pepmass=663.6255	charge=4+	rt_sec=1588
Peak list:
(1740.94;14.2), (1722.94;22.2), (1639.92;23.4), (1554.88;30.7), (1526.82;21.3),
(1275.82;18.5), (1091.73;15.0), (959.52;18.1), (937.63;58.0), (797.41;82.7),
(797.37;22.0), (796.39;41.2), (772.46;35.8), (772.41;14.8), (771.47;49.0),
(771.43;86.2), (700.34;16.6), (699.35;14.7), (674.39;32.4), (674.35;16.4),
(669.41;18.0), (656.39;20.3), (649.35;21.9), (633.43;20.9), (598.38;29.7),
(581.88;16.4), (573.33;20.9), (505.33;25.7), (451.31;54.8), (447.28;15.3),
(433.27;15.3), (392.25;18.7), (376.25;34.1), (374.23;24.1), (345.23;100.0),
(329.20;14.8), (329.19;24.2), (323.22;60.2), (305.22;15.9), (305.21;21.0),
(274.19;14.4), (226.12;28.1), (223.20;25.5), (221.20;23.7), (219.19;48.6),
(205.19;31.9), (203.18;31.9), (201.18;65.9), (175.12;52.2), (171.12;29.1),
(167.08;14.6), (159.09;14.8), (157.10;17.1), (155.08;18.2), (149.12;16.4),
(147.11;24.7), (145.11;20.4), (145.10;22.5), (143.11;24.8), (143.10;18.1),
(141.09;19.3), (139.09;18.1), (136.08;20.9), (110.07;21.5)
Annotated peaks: y1 +R = 175.12, y3 +GL = 345.23, y5 +ID = 573.33, y6 +T = 674.39, y7 +P = 771.43, y9 +ST = 959.52, b1 +[iTRAQ8plex]-S = 392.25, b2 +L = 505.33, b3 +K[iTRAQ8plex] = 937.63, b6^2 +PGA = 581.88, b7 +L = 1275.82, internal PGA = 226.12
Best candidate: [iTRAQ8plex]-SLK[iTRAQ8plex]PGALSNSESTPTIDGLR - 99%
Modifications: an iTRAQ 8-plex tag on the N-terminus and an iTRAQ 8-plex tag on K3
Formula: C100[13C]14H195N31[15N]2O38
Monoisotopic mass: 2650.4751 Da
Intensity explained: 26%
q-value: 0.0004
Source protein: STAM binding protein (STAMBP, A0ABI7XGZ9)
Protein's organism: Felis catus
Measured neutral mass: 2650.473 Da
Residues the ladder does not order: P4-A6, S8-E11, S12-T13, I16-D17, G18-L19

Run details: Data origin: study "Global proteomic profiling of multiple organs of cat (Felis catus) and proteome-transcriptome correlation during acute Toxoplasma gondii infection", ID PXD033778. Sampled organism(s): Felis catus. The sample: time: 7 days post-infection. Digestion: trypsin. Mass spectrometer used: TripleTOF 5600.